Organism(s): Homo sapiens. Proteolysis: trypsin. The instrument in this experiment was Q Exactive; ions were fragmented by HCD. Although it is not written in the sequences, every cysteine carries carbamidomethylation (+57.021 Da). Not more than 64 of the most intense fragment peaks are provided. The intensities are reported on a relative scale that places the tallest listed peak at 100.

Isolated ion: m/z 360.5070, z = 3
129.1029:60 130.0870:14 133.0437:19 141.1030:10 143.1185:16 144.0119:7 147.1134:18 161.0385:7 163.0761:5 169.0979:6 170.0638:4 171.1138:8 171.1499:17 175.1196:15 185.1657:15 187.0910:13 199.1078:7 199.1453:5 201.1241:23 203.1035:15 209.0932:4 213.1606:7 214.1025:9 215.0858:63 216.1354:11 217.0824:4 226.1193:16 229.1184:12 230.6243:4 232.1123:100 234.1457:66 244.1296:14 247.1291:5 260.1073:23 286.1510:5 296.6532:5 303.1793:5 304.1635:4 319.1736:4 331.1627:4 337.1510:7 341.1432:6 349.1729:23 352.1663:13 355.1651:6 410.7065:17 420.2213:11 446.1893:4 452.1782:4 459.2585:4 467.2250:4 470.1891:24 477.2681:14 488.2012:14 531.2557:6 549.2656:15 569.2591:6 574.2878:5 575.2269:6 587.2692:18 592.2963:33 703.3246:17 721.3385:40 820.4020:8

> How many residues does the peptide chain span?
Peptide length = 9 residues.

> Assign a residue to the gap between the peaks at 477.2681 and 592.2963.
Gap: 115.0282 | Match: aspartate (D) | Residue mass: 115.0269

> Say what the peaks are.
y1 +K: 147.11
y2 +S: 234.15
y3 +N(+0.98): 349.17
y4 +K: 477.27
y5 +D: 592.30
y5++: 296.65
y6 +E: 721.34
y7 +V: 820.40
y7++: 410.71
b2 +CV: 260.11
y1-H2O: 129.10
y1-NH3: 130.09
y2-H2O: 216.14
y3-H2O: 331.16
y4-H2O: 459.26
y4-NH3++: 230.62
y5-H2O: 574.29
y6-H2O: 703.32
y6-H2O++: 352.17
a1: 133.04
a2: 232.11
int. VV-CO: 171.15
int. VV: 199.15
int. VE-CO: 201.12
int. VE: 229.12
int. DK: 244.13
int. DKN(+0.98)S: 446.19
int. EDKN(+0.98): 488.20

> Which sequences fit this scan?
CVVEDKN(+0.98)SK, 99%

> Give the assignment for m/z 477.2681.
m/z: 477.2681 | Ion: y4 | Description: the last 4 residues (KNSK), charge 1+